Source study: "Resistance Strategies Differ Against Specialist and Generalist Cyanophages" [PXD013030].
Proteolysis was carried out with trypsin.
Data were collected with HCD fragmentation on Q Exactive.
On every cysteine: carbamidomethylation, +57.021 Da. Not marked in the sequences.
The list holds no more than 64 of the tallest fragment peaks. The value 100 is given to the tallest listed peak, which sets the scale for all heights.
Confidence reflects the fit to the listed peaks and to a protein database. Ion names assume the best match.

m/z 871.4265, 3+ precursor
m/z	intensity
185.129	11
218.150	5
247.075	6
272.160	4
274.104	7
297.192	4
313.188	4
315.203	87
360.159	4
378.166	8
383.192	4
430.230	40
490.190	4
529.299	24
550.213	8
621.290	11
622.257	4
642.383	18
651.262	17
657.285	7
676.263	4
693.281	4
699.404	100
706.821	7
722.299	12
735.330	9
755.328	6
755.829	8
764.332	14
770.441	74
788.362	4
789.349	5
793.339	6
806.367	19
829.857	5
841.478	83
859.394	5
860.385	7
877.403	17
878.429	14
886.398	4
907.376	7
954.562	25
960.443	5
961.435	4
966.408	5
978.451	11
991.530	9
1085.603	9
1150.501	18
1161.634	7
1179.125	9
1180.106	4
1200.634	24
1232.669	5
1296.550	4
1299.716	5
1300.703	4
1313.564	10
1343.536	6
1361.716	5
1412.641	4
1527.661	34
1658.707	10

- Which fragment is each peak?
  - 218.15: y2 +AK
- 315.20: y3 +P
- 430.23: y4 +D
- 529.30: y5 +V
- 642.38: y6 +I
- 699.40: y7 +G
- 770.44: y8 +A
- 841.48: y9 +A
- 954.56: y10 +L
- 1085.60: y11 +M
- 1200.63: y12 +D
- 185.13: b2 +AI
- 272.16: b3 +S
- 621.29: b6 +EGY
- 735.33: b7 +N
- 806.37: b8 +A
- 877.40: b9 +A
- 978.45: b10 +T
- 1150.50: b12 +GD
- 1313.56: b13 +Y
- 1412.64: b14 +V
- 1527.66: b15 +D
- 1658.71: b16 +M
- 297.19: y3-H2O
- 383.19: b4-H2O
- 788.36: b8-H2O
- 789.35: b8-NH3
- 859.39: b9-H2O
- 860.39: b9-NH3
- 960.44: b10-H2O
- 961.44: b10-NH3
- 1296.55: b13-NH3
- 247.08: int DM
- 274.10: int SEG
- 313.19: int LAAG
- 360.16: int DML
- 378.17: int DYV

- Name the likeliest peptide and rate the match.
  AISEGYNAATGDYVDMLAAGIVDPAK (firm, 99%)

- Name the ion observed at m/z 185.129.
  The ion b2 accounts for m/z 185.129: the first 2 residues (AI), charge 1+.